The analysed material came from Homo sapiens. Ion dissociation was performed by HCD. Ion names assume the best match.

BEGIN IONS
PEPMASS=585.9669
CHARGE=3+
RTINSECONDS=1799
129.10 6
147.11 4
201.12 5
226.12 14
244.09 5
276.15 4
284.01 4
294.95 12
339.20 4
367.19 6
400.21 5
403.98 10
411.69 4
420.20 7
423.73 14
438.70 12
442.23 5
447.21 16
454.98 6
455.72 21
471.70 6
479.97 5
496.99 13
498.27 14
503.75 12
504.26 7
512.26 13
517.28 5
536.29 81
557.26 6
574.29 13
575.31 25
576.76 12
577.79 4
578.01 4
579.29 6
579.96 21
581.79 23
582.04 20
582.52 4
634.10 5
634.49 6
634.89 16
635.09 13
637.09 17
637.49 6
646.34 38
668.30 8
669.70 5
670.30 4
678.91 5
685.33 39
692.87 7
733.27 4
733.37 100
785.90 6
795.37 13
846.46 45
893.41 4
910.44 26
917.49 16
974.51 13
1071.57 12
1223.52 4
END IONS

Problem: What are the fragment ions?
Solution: [(147.11, "y1"), (276.15, "y2"), (575.31, "y5"), (646.34, "y6"), (733.37, "y7"), (367.19, "y7²⁺"), (846.46, "y8"), (423.73, "y8²⁺"), (917.49, "y9"), (974.51, "y10"), (1071.57, "y11"), (536.29, "y11²⁺"), (785.90, "y15²⁺"), (557.26, "b5"), (685.33, "b6"), (420.20, "b8²⁺"), (910.44, "b9"), (455.72, "b9²⁺"), (512.26, "b10²⁺"), (129.10, "y1-H2O"), (668.30, "b6-NH3"), (411.69, "b8-NH3²⁺"), (893.41, "b9-NH3"), (447.21, "b9-NH3²⁺"), (503.75, "b10-NH3²⁺"), (579.96, "parent-H2O³⁺"), (201.12, "int(LS)"), (226.12, "int(QP)"), (244.09, "int(QD)"), (339.20, "int(PGAL)")]

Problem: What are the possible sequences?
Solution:
  ANKQDQPGALSAAEVEK 0.99